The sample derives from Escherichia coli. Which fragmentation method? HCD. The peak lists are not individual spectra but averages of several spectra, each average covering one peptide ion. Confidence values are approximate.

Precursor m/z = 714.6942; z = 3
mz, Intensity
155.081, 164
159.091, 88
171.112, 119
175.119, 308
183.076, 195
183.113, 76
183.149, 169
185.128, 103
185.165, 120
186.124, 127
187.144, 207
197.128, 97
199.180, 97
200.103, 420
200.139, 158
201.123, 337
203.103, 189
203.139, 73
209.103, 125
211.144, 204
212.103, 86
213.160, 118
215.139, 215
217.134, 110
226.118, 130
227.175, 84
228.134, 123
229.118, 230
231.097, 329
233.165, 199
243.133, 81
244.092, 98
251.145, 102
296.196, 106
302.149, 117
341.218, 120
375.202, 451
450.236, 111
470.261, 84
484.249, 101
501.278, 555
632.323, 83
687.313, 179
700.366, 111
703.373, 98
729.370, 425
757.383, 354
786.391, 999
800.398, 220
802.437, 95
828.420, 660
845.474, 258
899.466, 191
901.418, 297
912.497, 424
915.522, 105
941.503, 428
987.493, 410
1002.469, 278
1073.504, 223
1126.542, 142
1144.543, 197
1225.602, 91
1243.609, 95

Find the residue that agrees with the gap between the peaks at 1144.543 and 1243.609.
Taking the difference yields 99.066, in agreement with valine (V), residue mass 99.068.

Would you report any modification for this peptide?
No, nothing to report.

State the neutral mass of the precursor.
It comes to 2141.061 Da, via (m/z − 1.00728) × 3.

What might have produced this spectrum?
AQMDGAILVVAATDGPMPQTR
Match confidence: 99%
Close rivals: -

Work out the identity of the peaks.
y1 175.119
y4 501.278
y4++ 251.145
y5 632.323
y6 729.370
y7 786.391
y8 901.418
y9 1002.469
y10 1073.504
y11 1144.543
y12 1243.609
b2 200.103
b7 687.313
b8 800.398
b9 899.466
y4-NH3 484.249
y12-H2O 1225.602
b2-NH3 183.076
int DGA 244.092
int VVAA 341.218

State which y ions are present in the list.
y1, y4, y5, y6, y7, y8, y9, y10, y11 and y12.

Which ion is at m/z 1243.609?
mz=1243.609; ion=y12; description=the last 12 residues (VAATDGPMPQTR), charge 1+

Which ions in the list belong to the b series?
b2, b7, b8 and b9.